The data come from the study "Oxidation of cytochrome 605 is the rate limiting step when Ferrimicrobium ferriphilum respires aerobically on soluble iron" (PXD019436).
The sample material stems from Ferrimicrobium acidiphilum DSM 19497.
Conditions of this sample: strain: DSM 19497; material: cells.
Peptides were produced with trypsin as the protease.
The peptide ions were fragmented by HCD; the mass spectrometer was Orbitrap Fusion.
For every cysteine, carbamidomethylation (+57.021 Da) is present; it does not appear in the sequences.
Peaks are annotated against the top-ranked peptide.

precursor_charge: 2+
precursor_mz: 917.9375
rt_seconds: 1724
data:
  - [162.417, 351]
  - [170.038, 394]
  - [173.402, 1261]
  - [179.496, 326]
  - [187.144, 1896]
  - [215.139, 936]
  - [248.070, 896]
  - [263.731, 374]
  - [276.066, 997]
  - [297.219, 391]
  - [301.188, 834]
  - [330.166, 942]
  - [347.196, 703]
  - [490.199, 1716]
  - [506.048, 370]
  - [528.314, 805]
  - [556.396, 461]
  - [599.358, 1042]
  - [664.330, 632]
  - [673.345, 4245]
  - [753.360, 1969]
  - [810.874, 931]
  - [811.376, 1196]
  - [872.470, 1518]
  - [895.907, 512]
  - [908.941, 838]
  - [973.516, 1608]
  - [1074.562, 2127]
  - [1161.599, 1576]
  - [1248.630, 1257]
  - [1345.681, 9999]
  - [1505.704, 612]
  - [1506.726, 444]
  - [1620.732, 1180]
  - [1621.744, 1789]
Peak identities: y14 1345.681, y14++ 673.345, y11 1074.562, y15++ 753.360, a2 187.144, y16 iso1 1621.744, b4 490.199, y10 973.516, y12 1161.599, y9 872.470, y13 1248.630, y16++ iso1 811.376, y16 1620.732, y7 599.358, internal N[Deamidated]C 276.066, b3 330.166, b2 215.139, y16++ 810.874, internal N[Deamidated]C-CO 248.070, precursor-H2O++ 908.941, y3 301.188, y6 528.314, y15 1505.704
Leading candidate: TIN[Deamidated]CPSSTTCLAGGLGPK - 99%
Monoisotopic mass: 1833.8601 Da
Error: +0.2 ppm
Share of listed intensity explained: 87%
Bonds covered: 11 of 17
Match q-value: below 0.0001
Protein's organism: Ferrimicrobium acidiphilum
Measured neutral mass: 1833.860 Da
Stretches of unproven order: T1-I2, C10-L11, G13-L15, G16-K18